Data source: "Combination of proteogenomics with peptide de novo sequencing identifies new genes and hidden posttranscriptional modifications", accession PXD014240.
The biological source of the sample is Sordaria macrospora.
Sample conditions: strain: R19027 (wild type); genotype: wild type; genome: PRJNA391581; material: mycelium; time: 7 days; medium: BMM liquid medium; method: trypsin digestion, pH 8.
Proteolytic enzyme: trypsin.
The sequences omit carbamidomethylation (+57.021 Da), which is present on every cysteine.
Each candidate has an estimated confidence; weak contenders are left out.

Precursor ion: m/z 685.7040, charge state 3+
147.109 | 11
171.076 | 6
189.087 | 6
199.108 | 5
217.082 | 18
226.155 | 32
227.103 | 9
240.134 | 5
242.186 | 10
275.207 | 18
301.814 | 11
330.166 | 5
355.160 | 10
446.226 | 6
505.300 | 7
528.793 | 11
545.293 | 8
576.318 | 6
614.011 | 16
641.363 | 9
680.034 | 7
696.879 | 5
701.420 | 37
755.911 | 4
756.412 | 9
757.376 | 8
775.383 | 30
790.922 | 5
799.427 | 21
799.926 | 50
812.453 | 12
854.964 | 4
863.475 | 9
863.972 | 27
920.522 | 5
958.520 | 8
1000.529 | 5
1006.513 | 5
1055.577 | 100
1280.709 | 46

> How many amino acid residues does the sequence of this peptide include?
Peptide length = 18 residues.

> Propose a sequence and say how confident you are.
1) TDIKSTEPKPEQPVTEKK - 0.99

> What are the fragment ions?
189.09 = a2, 199.11 = internal-EP-CO, 217.08 = b2, 226.16 = internal-PK, 227.10 = internal-EP, 242.19 = internal-IK, 275.21 = y2, 330.17 = b3, 355.16 = internal-PEQ, 446.23 = internal-KSTE, 505.30 = y4, 545.29 = b5, 680.03 = prec-NH3+++, 696.88 = y12-NH3++, 701.42 = y6, 755.91 = y13++, 757.38 = b7-H2O, 775.38 = b7, 790.92 = y14-NH3++, 799.43 = y14++, 812.45 = y7-NH3, 854.96 = y15-NH3++, 863.48 = y15++, 958.52 = y8, 1000.53 = b9, 1055.58 = y9, 1280.71 = y11

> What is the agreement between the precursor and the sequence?
The error is +0.3 ppm relative to the theoretical m/z of 685.7038.